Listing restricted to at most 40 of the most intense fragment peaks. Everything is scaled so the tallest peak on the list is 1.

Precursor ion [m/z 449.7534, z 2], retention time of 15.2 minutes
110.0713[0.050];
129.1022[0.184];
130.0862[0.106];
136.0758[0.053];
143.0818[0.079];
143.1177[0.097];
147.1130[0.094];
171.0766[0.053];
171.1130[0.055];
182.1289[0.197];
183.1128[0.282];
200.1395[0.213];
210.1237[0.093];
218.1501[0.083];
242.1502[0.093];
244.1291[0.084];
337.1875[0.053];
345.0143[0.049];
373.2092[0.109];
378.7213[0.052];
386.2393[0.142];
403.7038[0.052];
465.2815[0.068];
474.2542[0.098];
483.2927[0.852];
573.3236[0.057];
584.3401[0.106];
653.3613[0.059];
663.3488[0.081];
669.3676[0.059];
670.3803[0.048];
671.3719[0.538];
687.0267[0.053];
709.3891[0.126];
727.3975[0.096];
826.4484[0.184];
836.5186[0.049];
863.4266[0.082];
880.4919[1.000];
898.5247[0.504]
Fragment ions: 129.1022 is y1-H2O | 130.0862 is y1-NH3 | 147.1130 is y1 | 200.1395 is a2 | 210.1237 is b2-H2O | 218.1501 is y2 | 242.1502 is y5++ | 337.1875 is int PPAA | 386.2393 is y4 | 483.2927 is y5 | 584.3401 is y6 | 653.3613 is y7-H2O | 663.3488 is b7-H2O | 671.3719 is y7
Best hit: QVSTPPAAK, probability 0.99
Modified residues: none | Calculated mass: 897.4920 Da | Bond coverage: 6 of 8 | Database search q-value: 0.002 | Neutral mass: 897.492 Da

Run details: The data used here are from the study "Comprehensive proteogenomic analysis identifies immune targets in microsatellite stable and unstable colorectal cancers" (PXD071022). The sample derives from Homo sapiens. HLA class I immunopeptidomics of primary colorectal tumours was combined with matched RNA-seq. The aim was to find tumour-associated and aberrantly expressed tumour-specific antigens, and to test whether microsatellite-stable tumours are antigen poor compared with microsatellite-unstable ones. Each tumour gave one immunoprecipitation, injected twice. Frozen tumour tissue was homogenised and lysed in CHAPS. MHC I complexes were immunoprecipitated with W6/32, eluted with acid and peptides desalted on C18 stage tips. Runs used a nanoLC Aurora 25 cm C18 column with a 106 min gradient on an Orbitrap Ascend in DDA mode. Experimental condition: material: primary tumor tissue (colon); clinical group: colorectal adenocarcinoma; extract: HLA class I peptides (W6/32 immunoprecipitation). Enzyme field: none; sample not digested. Analysis was carried out on Orbitrap Ascend.